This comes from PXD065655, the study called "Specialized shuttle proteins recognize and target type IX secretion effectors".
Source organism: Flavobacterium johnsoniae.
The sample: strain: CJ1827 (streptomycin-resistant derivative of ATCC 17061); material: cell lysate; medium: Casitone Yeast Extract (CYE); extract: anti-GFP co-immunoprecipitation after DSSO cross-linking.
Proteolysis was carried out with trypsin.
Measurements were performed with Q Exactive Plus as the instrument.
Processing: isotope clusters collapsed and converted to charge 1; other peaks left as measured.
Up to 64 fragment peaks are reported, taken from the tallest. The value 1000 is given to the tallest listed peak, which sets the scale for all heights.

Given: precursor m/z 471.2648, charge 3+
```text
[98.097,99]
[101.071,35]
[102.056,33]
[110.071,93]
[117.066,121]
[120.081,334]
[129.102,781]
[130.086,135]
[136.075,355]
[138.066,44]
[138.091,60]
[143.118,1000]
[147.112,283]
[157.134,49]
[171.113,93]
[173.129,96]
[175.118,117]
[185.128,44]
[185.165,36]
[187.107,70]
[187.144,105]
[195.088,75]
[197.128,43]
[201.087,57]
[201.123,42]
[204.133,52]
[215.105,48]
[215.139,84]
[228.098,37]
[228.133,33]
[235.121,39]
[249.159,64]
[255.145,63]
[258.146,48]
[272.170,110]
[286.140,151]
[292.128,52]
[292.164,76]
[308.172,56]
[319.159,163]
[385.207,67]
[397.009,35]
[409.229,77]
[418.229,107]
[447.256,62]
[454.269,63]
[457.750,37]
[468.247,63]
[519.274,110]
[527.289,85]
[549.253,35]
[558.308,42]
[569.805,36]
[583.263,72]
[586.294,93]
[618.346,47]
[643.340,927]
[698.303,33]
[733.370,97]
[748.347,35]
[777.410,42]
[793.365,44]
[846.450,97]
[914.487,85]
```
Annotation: 175.118 = y1 +R; 272.170 = y2 +P; 409.229 = y3 +H; 643.340 = y5 +PH; 914.487 = y8 +TGI; 457.750 = y8(2+); 171.113 = b1 +[Carbamidomethyl]-I; 286.140 = b2 +D; 385.207 = b3 +V; 255.145 = y2-NH3; 143.118 = a1; 258.146 = a2; 110.071 = imm(H)
Likeliest peptide: [Carbamidomethyl]-IDVLTGIPHHPR
How sure: 60%
Alternative assignments: ID[Carbamidomethyl]VLTGIPHHPR, probability 25%
Too few site-determining ions to place the modification firmly.
Precursor neutral mass: 1410.773 Da